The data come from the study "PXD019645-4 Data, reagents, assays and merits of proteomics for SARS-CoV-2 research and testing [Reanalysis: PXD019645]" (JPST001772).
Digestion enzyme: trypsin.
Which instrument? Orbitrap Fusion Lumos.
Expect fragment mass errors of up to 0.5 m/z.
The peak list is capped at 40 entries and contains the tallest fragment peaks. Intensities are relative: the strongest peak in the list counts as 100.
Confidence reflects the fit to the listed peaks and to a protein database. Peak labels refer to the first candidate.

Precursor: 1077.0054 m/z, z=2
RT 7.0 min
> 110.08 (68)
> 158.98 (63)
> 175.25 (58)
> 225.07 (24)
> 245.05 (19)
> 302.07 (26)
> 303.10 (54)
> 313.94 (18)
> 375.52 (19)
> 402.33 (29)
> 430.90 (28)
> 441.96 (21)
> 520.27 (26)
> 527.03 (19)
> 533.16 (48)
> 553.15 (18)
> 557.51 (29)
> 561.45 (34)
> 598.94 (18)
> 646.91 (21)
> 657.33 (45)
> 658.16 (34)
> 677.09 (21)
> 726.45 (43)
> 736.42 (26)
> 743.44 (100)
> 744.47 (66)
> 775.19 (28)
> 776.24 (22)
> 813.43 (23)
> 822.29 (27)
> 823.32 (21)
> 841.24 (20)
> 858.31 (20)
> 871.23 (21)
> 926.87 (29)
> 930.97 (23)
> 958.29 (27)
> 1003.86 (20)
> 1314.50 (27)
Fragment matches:
y_1: 175.25
y_2: 303.10
y_3: 402.33
y_4: 533.16
y_6: 743.44
y_7: 871.23
y_8: 958.29
y_11^2: 657.33
y_16^2: 926.87
b_3: 302.07
b_5-H2O: 527.03
b_8-H2O: 822.29
Imm-H: 110.08
Imm-W: 158.98
Matches: {"ETAWGASHHSMSQPIMVQR": "confident"}
Order taken from the database: E1-A3, W4-H8, H9-M11, P14-I15